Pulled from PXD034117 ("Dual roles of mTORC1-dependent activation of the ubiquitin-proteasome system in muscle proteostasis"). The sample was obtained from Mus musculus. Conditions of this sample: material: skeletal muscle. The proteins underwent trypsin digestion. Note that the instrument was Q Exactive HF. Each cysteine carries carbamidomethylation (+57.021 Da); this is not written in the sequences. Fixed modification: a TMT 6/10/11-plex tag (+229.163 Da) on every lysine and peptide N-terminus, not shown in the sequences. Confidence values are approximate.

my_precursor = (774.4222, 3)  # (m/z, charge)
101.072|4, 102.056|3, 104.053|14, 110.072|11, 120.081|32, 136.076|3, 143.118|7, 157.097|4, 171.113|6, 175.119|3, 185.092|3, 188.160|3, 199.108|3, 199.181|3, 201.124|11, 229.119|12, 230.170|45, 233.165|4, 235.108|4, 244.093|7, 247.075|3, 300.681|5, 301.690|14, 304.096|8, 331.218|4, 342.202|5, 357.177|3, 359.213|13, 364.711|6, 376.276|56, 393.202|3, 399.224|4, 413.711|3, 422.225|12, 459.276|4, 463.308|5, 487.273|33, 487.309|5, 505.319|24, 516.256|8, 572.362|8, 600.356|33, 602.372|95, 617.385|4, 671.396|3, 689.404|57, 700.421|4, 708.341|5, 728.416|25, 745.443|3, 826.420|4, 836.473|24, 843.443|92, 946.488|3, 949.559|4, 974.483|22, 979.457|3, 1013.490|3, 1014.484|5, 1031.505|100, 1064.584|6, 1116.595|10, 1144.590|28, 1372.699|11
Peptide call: EQLQDMGLIDLFSPEK (confidence 0.99)
Mass error: +2.5 ppm
Intensity explained: 91%
Bond coverage: 15 of 15
Protein: Antithrombin-III (Serpinc1, P32261)
Location: 366-381
Organism: Mus musculus
Assigned peaks:
- 101.072: Q immonium
- 102.056: E immonium
- 104.053: M immonium
- 120.081: F immonium
- 143.118: internal GL-CO
- 157.097: internal SP-CO
- 171.113: internal GL
- 185.092: internal SP
- 201.124: internal ID-CO
- 229.119: internal ID
- 230.170: intact tag
- 235.108: internal FS
- 244.093: internal QD
- 247.075: internal DM
- 301.690: y3^2
- 304.096: internal DMG
- 331.218: a1
- 342.202: internal LID
- 357.177: internal LQD
- 359.213: b1
- 376.276: y1
- 399.224: internal GLID
- 459.276: a2
- 487.273: b2
- 487.309: y2-H2O
- 505.319: y2
- 572.362: a3
- 600.356: b3
- 602.372: y3
- 671.396: y4-H2O
- 689.404: y4
- 700.421: a4
- 728.416: b4
- 826.420: b5-NH3
- 836.473: y5
- 843.443: b5
- 946.488: a6
- 949.559: y6
- 974.483: b6
- 1013.490: b7-H2O
- 1014.484: b7-NH3
- 1031.505: b7
- 1064.584: y7
- 1116.595: a8
- 1144.590: b8
- 1372.699: b10